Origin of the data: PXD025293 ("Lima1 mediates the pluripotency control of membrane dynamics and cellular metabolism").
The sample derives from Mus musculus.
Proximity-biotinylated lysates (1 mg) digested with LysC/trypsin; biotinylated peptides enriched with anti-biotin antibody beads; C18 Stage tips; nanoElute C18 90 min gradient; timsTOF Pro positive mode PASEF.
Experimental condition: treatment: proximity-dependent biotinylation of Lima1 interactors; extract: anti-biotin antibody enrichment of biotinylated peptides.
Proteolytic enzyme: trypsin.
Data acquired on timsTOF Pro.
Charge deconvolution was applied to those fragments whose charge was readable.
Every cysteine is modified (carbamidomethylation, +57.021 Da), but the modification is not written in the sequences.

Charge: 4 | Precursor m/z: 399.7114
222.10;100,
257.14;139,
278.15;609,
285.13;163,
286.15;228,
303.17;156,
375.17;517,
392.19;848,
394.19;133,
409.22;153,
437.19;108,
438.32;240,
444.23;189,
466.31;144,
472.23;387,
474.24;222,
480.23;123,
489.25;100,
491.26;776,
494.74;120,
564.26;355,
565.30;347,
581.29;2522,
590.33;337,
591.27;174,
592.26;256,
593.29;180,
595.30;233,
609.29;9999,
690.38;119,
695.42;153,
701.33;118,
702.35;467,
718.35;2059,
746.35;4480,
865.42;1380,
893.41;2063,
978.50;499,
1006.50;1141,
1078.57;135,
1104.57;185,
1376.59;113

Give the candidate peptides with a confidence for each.
REWHHFLVVNMK [0.99]

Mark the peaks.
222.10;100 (?),
257.14;139 (internal HF-CO),
278.15;609 (y(2)),
285.13;163 (internal HF),
286.15;228 (b(2)),
303.17;156 (?),
375.17;517 (y(3)-NH3),
392.19;848 (y(3)),
394.19;133 (?),
409.22;153 (?),
437.19;108 (?),
438.32;240 (?),
444.23;189 (a(3)),
466.31;144 (?),
472.23;387 (b(3)),
474.24;222 (y(4)-NH3),
480.23;123 (?),
489.25;100 (?),
491.26;776 (y(4)),
494.74;120 (?),
564.26;355 (?),
565.30;347 (?),
581.29;2522 (a(4)),
590.33;337 (y(5)),
591.27;174 (b(4)-H2O),
592.26;256 (b(4)-NH3),
593.29;180 (?),
595.30;233 (?),
609.29;9999 (b(4)),
690.38;119 (?),
695.42;153 (?),
701.33;118 (?),
702.35;467 (?),
718.35;2059 (a(5)),
746.35;4480 (b(5)),
865.42;1380 (a(6)),
893.41;2063 (b(6)),
978.50;499 (a(7)),
1006.50;1141 (b(7)),
1078.57;135 (?),
1104.57;185 (?),
1376.59;113 (?)

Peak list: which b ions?
b2, b3, b4, b5, b6 and b7.

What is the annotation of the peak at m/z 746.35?
The annotation at m/z 746.35 is b(5), which stands for the first 5 residues (REWHH), charge 1+.